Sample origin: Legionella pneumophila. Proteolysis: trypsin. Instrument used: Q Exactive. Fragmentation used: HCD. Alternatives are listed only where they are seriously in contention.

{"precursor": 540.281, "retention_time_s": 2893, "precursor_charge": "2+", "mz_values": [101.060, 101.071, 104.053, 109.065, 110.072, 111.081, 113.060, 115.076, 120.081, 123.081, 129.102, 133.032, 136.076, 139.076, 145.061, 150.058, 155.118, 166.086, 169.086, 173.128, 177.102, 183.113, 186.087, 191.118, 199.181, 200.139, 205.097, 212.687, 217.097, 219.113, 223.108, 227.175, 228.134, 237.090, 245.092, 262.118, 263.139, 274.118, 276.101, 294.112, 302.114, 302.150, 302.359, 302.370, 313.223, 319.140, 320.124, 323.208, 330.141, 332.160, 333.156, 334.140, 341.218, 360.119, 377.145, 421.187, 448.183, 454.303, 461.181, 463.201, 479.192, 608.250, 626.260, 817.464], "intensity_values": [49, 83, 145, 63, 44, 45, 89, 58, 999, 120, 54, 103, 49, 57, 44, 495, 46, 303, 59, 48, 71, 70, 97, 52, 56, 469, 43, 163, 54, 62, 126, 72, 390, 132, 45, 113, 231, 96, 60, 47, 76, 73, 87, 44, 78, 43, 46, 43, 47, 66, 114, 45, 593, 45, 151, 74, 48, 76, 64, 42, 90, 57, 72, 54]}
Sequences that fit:
#1 NLLIFGQGSM (almost certain)
Mods: none | Molecular formula: C48H78N12O14S | Theoretical neutral mass: 1078.5481 Da | Intensity explained: 59% | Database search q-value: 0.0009 | Neutral mass: 1078.547 Da
Explained peaks: 150.058 y1, 237.090 y2, 294.112 y3, 479.192 y5, 626.260 y6, 228.134 b2, 341.218 b3, 454.303 b4, 276.101 y3-H2O, 461.181 y5-H2O, 608.250 y6-H2O, 323.208 b3-H2O, 200.139 a2, 313.223 a3, 145.061 internal GS, 177.102 internal FG-CO, 186.087 internal GQ, 199.181 internal LL-CO, 205.097 internal FG, 227.175 internal LL, 330.141 internal GQGS, 333.156 internal FGQ, 101.071 Q immonium, 104.053 M immonium, 120.081 F immonium